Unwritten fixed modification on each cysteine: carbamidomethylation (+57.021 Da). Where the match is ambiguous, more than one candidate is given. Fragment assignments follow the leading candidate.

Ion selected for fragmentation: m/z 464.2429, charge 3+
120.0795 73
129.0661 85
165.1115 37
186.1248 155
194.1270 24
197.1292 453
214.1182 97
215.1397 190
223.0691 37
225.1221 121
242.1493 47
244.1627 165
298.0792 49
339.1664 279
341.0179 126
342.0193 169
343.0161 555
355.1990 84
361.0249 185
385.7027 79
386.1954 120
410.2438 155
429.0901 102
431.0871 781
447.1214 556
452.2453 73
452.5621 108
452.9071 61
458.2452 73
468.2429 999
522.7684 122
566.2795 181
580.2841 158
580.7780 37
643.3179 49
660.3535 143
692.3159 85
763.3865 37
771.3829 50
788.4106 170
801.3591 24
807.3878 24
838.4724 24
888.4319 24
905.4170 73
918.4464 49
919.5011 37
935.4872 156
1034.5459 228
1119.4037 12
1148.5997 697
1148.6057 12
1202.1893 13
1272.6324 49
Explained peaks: 120.0795 [imm. F], 186.1248 [int(NV-CO)], 214.1182 [int(NV)], 215.1397 [a2], 225.1221 [b2-H2O], 242.1493 [y4-NH3^2], 244.1627 [y2], 339.1664 [b3-H2O], 355.1990 [y3-NH3], 386.1954 [y6-NH3^2], 458.2452 [p-H2O^3], 468.2429 [y7^2], 566.2795 [y9-NH3^2], 643.3179 [y5-NH3], 660.3535 [y5], 771.3829 [y6-NH3], 788.4106 [y6], 918.4464 [y7-NH3], 935.4872 [y7], 1034.5459 [y8], 1148.5997 [y9]
Peptide candidates:
1) EINVFQCKQPK 99%
Molecular formula: C61H99N17O18S
Share of listed intensity explained: 49%
Bond coverage: 6 of 10
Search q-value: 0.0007

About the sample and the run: Organism(s): Sus scrofa domesticus. Experimental condition: material: spermatozoa. Proteins were digested with trypsin. What were the spectra measured on? TripleTOF 5600.